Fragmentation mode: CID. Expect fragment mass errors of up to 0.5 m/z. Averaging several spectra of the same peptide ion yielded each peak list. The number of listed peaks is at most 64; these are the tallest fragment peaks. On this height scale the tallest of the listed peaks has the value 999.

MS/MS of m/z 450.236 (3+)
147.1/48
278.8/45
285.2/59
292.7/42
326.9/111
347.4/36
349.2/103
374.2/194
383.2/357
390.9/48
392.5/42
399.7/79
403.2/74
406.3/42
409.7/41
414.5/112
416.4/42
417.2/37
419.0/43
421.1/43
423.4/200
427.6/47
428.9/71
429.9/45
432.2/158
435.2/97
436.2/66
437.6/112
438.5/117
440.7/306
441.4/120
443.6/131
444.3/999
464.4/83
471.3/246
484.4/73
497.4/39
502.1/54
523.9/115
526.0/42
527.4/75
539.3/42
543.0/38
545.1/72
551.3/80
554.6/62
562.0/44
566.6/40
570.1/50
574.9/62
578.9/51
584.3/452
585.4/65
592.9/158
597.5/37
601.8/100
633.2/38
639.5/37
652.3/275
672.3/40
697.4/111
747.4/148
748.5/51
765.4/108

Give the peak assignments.
147.1 [y1 +K], 551.3 [y5], 652.3 [y6 +T], 326.9 [y6^2], 765.4 [y7 +L], 383.2 [y7^2], 285.2 [b2 +HF], 471.3 [b4 +DA], 584.3 [b5 +I], 697.4 [b6 +L], 349.2 [b6^2], 399.7 [b7^2 +T], 601.8 [b11^2], 747.4 [y7-H2O], 374.2 [y7-H2O^2], 523.9 [y10-H2O^2], 464.4 [b8-H2O^2], 592.9 [b11-H2O^2], 444.3 [p-H2O^3], 585.4 [b5 13C], 748.5 [y7-H2O 13C]

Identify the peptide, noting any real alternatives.
HFDAILTM[Oxidation]GSIK (firm, 99%)

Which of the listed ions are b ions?
b2, b4, b5, b6, b7 and b11.

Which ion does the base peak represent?
The ion p-H2O^3 accounts for m/z 444.3: the whole peptide after loss of water.

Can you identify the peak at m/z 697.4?
m/z 697.4 is identified as b6, representing the first 6 residues (HFDAIL), charge 1+.